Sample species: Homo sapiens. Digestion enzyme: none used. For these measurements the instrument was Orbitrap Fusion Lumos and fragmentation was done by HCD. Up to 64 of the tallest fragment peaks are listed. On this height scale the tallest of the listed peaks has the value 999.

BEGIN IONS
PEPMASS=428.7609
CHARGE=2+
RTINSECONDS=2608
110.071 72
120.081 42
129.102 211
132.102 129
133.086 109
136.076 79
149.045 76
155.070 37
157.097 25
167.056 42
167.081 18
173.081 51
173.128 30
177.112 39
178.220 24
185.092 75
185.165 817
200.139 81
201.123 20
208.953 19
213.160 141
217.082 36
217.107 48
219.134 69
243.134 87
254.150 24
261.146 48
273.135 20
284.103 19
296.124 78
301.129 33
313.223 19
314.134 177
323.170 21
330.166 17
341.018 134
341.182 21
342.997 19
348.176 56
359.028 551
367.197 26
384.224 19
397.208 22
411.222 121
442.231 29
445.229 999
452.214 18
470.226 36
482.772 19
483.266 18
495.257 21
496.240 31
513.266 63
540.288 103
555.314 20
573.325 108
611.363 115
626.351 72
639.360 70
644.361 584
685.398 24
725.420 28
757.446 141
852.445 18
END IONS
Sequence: VIAKPSEL, secure, 99%
Modified residues: none
Elemental formula: C39H69N9O12
Theoretical neutral mass: 855.5066 Da
Error: +0.8 ppm
Neutral mass: 855.507 Da
Annotation:
- y1+, 132.102
- internal PS-CO, 157.097
- internal PS-H2O, 167.081
- internal PS, 185.092
- a2+, 185.165
- internal AK, 200.139
- b2+, 213.160
- internal SE, 217.082
- y2-H2O+, 243.134
- y2+, 261.146
- internal PSE-H2O, 296.124
- internal IAK, 313.223
- internal PSE, 314.134
- y3-H2O+, 330.166
- y3+, 348.176
- internal AKPS, 384.224
- internal KPSE, 442.231
- y4+, 445.229
- y5-H2O+, 555.314
- y5+, 573.325
- y6-H2O+, 626.351
- y6+, 644.361
- b7+, 725.420
- y7+, 757.446